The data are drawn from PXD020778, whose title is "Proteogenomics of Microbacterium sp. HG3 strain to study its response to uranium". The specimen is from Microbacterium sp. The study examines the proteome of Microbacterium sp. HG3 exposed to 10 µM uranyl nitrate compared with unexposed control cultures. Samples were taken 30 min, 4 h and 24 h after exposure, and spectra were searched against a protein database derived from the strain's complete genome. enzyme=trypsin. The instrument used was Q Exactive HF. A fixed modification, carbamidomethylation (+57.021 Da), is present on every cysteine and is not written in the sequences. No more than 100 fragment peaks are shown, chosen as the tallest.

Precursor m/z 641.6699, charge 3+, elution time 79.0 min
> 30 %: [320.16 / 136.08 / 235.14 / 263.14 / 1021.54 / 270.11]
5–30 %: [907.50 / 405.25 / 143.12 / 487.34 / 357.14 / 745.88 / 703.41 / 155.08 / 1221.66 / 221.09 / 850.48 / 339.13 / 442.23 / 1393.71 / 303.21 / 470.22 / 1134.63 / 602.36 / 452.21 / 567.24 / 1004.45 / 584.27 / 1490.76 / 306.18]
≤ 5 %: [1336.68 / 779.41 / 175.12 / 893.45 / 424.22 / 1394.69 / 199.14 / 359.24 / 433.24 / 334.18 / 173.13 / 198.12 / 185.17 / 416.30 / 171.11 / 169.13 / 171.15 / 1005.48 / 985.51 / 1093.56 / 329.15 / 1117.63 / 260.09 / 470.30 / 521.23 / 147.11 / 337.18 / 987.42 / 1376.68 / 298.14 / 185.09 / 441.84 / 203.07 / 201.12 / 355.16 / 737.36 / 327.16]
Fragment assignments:
y1 +K: 147.11
y2 +R: 303.21
y3 +L: 416.30
y4 +A: 487.34
y5 +D: 602.36
y6 +T: 703.41
y7 +F: 850.48
y8 +G: 907.50
y9 +N: 1021.54
y10 +L: 1134.63
y11 +S: 1221.66
y12 +D: 1336.68
y13 +G: 1393.71
y14 +P: 1490.76
y14++: 745.88
b2 +VY: 263.14
b3 +G: 320.16
b4 +I: 433.24
y13-NH3: 1376.68
y14-NH3++: 737.36
a2: 235.14
a4: 405.25
internal GI-CO: 143.12
internal PG: 155.08
internal GI: 171.11
internal SL-CO: 173.13
internal SL: 201.12
internal DS: 203.07
internal YG: 221.09
internal GDS: 260.09
internal PGD: 270.11
internal YGI: 334.18
internal PGDS: 357.14
internal PGDSL: 470.22
internal PGDSLN: 584.27
Imm-Y: 136.08
Putative peptide: VYGIPGDSLNGFTDALRK
Match probability: 0.50
Other candidates: VYGLPGDSLNGFTDALRK - 0.50